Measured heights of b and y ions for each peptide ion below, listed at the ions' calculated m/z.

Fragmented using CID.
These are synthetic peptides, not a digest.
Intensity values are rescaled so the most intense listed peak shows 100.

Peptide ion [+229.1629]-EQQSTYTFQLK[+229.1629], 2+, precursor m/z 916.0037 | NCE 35
359.213	43	b1
376.276	100	y1
433.271	1	y5^2+
487.271	41	b2
489.360	80	y2
514.803	69	y6^2+
608.842	3	y8^2+
615.330	69	b3
617.418	31	y3
672.872	6	y9^2+
702.362	49	b4
736.901	5	y10^2+
764.487	68	y4
803.410	47	b5
865.534	87	y5
966.473	46	b6
1028.598	69	y6
1067.521	34	b7
1129.646	48	y7
1214.589	20	b8
1216.677	88	y8
1342.648	54	b9
1344.736	34	y9
1455.732	74	b10
1472.795	32	y10

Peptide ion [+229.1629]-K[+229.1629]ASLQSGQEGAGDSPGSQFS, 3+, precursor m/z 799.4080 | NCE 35
253.118	1	y2
373.252	1	b3^2+
493.824	3	b5^2+
525.230	1	y5
537.340	3	b6^2+
565.850	1	b7^2+
587.428	3	b1
622.283	26	y6
629.880	9	b8^2+
658.465	2	b2
694.401	22	b9^2+
709.315	17	y7
722.912	5	b10^2+
745.497	3	b3
758.430	58	b11^2+
786.941	8	b12^2+
824.342	2	y8
844.454	32	b13^2+
858.581	1	b4
881.364	9	y9
887.970	100	b14^2+
936.497	1	b15^2+
952.401	2	y10
965.008	4	b16^2+
986.640	2	b5
1008.524	10	b17^2+
1009.422	6	y11
1072.553	30	b18^2+
1073.672	4	b6
1138.465	2	y12

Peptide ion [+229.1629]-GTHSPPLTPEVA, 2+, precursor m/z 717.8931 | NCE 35
415.219	30	y4
460.264	4	b7^2+
510.787	6	b8^2+
516.266	11	y5
525.298	8	b3
559.314	2	b9^2+
574.801	1	y11^2+
612.330	32	b4
623.835	65	b10^2+
629.350	1	y6
673.369	100	b11^2+
726.403	1	y7
806.436	2	b6
823.456	20	y8
910.488	4	y9
919.520	19	b7
1020.568	38	b8

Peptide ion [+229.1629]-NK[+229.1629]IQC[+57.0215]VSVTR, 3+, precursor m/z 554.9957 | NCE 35
175.119	20	y1
188.121	2	y3^2+
276.167	5	y2
344.213	11	b1
351.239	50	b2^2+
361.187	3	y6^2+
375.235	4	y3
407.781	56	b3^2+
462.267	22	y4
471.810	69	b4^2+
481.758	3	y8^2+
561.336	11	y5
601.360	41	b6^2+
644.876	100	b7^2+
660.387	17	y9^2+
694.410	48	b8^2+
701.471	3	b2
721.366	28	y6
744.934	90	b9^2+
814.555	5	b3
849.425	24	y7
942.614	2	b4
962.509	9	y8

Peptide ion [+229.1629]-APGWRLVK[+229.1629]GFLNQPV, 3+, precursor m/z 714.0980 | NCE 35
215.139	7	y2
301.207	10	b1
399.235	3	b5^2+
505.311	2	b7^2+
570.325	3	y5
641.361	3	b4
683.940	10	b8^2+
750.467	2	y11^2+
785.985	12	b10^2+
842.527	10	b11^2+
843.506	12	y12^2+
872.017	5	y13^2+
899.548	55	b12^2+
920.543	55	y14^2+
963.578	100	b13^2+